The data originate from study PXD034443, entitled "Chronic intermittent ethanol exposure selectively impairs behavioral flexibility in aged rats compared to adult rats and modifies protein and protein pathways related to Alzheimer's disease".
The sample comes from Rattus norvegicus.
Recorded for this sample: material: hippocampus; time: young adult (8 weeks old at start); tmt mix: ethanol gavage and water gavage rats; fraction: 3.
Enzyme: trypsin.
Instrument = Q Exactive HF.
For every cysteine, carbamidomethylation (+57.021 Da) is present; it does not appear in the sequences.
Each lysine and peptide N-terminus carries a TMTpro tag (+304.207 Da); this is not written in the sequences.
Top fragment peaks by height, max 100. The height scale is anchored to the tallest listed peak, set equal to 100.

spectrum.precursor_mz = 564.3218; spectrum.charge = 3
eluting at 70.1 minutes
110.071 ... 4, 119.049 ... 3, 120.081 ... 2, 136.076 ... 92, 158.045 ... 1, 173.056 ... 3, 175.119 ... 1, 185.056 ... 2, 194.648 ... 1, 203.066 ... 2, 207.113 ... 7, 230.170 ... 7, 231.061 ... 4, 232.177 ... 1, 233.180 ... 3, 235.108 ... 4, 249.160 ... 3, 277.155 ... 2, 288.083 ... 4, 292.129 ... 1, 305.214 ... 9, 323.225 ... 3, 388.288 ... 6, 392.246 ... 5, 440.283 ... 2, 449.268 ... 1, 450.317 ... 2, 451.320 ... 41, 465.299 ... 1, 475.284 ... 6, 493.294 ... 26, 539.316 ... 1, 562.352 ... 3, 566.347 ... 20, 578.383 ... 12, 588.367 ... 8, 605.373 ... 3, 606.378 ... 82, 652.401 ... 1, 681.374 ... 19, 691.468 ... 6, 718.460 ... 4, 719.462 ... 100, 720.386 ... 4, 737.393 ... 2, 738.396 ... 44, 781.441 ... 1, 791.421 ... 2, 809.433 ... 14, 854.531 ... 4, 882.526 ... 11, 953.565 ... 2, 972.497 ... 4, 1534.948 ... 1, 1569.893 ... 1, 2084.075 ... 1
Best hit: STILYAGN(deam)DK
P(correct): 0.99
Precursor mass error: +0.1 ppm | Share of listed intensity explained: 90% | Cleavages seen: 9 of 9 | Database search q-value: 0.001 | Precursor neutral mass: 1689.944 Da | Order not fixed by the main ion series: none
Fragment ions:
imm. Y	136.08
internal-GN(deam)	173.06
internal-N(deam)D-CO	203.07
internal-YA-CO	207.11
internal-N(deam)D	231.06
internal-YA	235.11
internal-LY-CO	249.16
internal-LY	277.16
internal-GN(deam)D	288.08
internal-YAG	292.13
cleaved tag	305.21
b1	392.25
y1	451.32
a2	465.30
b2-H2O	475.28
b2	493.29
y2	566.35
a3	578.38
b3-H2O	588.37
b3	606.38
y3	681.37
a4	691.47
b4	719.46
y4-H2O	720.39
y4	738.40
y5-H2O	791.42
y5	809.43
a5	854.53
b5	882.53
b6	953.57
y6	972.50